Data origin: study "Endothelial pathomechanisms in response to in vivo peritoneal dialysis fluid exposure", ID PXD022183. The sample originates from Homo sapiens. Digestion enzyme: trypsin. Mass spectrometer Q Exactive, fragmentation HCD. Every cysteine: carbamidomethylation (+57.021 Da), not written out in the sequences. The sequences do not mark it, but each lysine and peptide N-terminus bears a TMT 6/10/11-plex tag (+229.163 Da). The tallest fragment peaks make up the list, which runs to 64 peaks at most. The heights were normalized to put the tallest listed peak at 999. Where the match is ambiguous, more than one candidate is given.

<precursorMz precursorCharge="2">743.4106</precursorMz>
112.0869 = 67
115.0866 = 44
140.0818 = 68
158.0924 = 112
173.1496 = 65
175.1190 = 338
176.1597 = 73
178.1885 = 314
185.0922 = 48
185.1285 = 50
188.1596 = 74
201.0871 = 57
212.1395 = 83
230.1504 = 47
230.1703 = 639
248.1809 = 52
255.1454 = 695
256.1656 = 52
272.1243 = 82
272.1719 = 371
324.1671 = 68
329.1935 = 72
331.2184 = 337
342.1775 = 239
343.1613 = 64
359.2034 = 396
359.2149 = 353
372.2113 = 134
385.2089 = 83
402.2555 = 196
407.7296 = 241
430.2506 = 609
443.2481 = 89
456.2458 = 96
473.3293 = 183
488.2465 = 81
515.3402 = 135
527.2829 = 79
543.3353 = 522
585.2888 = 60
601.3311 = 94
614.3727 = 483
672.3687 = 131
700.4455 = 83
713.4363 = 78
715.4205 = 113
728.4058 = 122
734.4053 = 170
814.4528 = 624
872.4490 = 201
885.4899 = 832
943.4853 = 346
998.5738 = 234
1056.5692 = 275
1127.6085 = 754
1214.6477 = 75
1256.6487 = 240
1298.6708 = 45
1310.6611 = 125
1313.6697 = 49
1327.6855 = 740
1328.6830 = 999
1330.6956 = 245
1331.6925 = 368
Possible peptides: {"EALAEAALESPR": "almost certain"}
PTMs: only the fixed ones
Precursor error: +1.9 ppm
Intensity explained: 66%
Cleavages seen: 10 of 11
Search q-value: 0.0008
Organism: Homo sapiens
Observed mass: 1484.807 Da
Residues the ladder does not order: E5-A6
Peak assignments:
112.0869 = 67 [immonium R-17]
115.0866 = 44 [n/a]
140.0818 = 68 [n/a]
158.0924 = 112 [y1-17]
173.1496 = 65 [n/a]
175.1190 = 338 [y1]
176.1597 = 73 [n/a]
178.1885 = 314 [n/a]
185.0922 = 48 [int(SP)]
185.1285 = 50 [int(AL)]
188.1596 = 74 [n/a]
201.0871 = 57 [int(AE)]
212.1395 = 83 [n/a]
230.1504 = 47 [n/a]
230.1703 = 639 [tag ion]
248.1809 = 52 [n/a]
255.1454 = 695 [y2-17]
256.1656 = 52 [int(ALA)]
272.1243 = 82 [int(AEA)]
272.1719 = 371 [y2]
324.1671 = 68 [n/a]
329.1935 = 72 [n/a]
331.2184 = 337 [a1]
342.1775 = 239 [y3-17]
343.1613 = 64 [int(AEAA)]
359.2034 = 396 [y3]
359.2149 = 353 [b1]
372.2113 = 134 [n/a]
385.2089 = 83 [int(ALAE)]
402.2555 = 196 [a2]
407.7296 = 241 [n/a]
430.2506 = 609 [b2]
443.2481 = 89 [n/a]
456.2458 = 96 [n/a]
473.3293 = 183 [n/a]
488.2465 = 81 [y4]
515.3402 = 135 [a3]
527.2829 = 79 [n/a]
543.3353 = 522 [b3]
585.2888 = 60 [n/a]
601.3311 = 94 [y5]
614.3727 = 483 [b4]
672.3687 = 131 [y6]
700.4455 = 83 [n/a]
713.4363 = 78 [n/a]
715.4205 = 113 [n/a]
728.4058 = 122 [n/a]
734.4053 = 170 [p-18(2+)]
814.4528 = 624 [b6]
872.4490 = 201 [y8]
885.4899 = 832 [b7]
943.4853 = 346 [y9]
998.5738 = 234 [b8]
1056.5692 = 275 [y10]
1127.6085 = 754 [b9]
1214.6477 = 75 [b10]
1256.6487 = 240 [n/a]
1298.6708 = 45 [n/a]
1310.6611 = 125 [n/a]
1313.6697 = 49 [n/a]
1327.6855 = 740 [n/a]
1328.6830 = 999 [n/a]
1330.6956 = 245 [n/a]
1331.6925 = 368 [n/a]